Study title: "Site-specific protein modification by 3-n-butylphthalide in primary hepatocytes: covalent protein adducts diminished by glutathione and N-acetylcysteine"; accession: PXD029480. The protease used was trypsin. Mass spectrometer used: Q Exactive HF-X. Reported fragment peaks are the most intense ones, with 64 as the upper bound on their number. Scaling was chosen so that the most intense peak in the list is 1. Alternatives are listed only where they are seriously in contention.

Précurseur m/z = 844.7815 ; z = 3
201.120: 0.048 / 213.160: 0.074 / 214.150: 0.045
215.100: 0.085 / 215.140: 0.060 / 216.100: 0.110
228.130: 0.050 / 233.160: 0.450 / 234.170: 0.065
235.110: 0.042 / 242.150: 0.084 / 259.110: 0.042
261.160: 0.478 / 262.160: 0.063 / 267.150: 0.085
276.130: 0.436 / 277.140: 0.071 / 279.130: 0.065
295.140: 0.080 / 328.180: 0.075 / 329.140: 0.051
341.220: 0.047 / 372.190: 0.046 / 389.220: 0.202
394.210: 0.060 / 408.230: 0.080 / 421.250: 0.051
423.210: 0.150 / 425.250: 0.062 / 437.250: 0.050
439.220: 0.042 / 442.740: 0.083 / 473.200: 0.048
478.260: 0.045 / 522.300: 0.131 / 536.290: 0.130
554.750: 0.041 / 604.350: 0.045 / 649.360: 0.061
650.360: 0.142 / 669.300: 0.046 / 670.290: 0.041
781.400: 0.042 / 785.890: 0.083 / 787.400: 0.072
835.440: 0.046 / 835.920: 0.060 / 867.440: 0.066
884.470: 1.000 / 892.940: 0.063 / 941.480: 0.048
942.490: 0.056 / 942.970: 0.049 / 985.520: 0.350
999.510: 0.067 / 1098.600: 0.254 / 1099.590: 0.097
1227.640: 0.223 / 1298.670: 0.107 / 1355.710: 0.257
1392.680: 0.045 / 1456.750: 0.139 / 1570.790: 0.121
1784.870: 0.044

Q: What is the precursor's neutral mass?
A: Evaluating 3 × (m/z − 1.00728) gives 2531.323 Da.

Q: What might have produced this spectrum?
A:
* LFFQLVDVNTGAELTPHQTFVR: confident

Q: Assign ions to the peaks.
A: int(LV) 213.160, int(VD) 215.100, int(LT) 215.140, int(QL) 242.150, b(2) 261.160, y(6)²⁺ 394.210, b(3) 408.230, y(3) 421.250, y(7)²⁺ 442.740, y(4) 522.300, b(4) 536.290, b(5) 649.360, y(5) 650.360, y(14)²⁺ 785.890, y(15)²⁺ 835.440, y(7)-NH3 867.440, y(7) 884.470, y(16)²⁺ 892.940, y(17)²⁺ 942.490, y(8) 985.520, y(9) 1098.600, y(10) 1227.640, y(11) 1298.670, y(12) 1355.710, y(13) 1456.750, y(14) 1570.790, y(16) 1784.870

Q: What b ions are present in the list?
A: b2, b3, b4 and b5.

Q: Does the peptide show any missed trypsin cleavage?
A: The peptide contains none.

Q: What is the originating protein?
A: Dolichyl-diphosphooligosaccharide--protein glycosyltransferase subunit 2 (Rpn2, P25235), residues 416 to 437.

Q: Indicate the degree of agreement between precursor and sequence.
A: Compared with the calculated m/z (844.7797), the error amounts to +2.1 ppm.